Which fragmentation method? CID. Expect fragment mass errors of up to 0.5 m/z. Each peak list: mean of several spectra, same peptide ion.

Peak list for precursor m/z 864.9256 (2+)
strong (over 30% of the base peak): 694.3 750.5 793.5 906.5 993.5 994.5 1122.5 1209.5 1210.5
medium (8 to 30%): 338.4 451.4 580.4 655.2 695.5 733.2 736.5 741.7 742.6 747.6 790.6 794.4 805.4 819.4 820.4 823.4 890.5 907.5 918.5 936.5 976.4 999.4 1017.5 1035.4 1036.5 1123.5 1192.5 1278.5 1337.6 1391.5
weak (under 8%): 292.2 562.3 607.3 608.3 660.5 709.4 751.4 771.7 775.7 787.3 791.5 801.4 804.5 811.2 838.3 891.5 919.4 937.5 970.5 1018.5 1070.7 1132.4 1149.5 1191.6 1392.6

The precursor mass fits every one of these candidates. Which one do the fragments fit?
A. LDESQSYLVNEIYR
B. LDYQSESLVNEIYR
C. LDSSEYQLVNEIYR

Choice B (LDYQSESLVNEIYR). The b and y ion matches total 14 for A, 19 for B and 14 for C.

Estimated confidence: almost certain, 99%
Ions assigned: 694.3 = y5 | 993.5 = y8 | 793.5 = y6 | 1209.5 = y10 | 906.5 = y7 | 1122.5 = y9 | 1210.5 = y10+i | 994.5 = y8+i | 794.4 = y6+i | 1035.4 = b9 | 580.4 = y4 | 936.5 = b8 | 451.4 = y3 | 1123.5 = y9+i | 736.5 = b6 | 907.5 = y7+i | 1017.5 = b9-H2O | 338.4 = y2 | 918.5 = b8-H2O | 823.4 = b7 | 1391.5 = b12 | 1192.5 = y10-NH3 | 1036.5 = b9+i | 805.4 = b7-H2O | 1337.6 = y11 | 1278.5 = b11 | 660.5 = y11-H2O²⁺ | 607.3 = b5 | 1191.6 = y10-H2O | 1392.6 = b12+i | 1149.5 = b10 | 1132.4 = b10-NH3 | 937.5 = b8+i | 562.3 = y4-H2O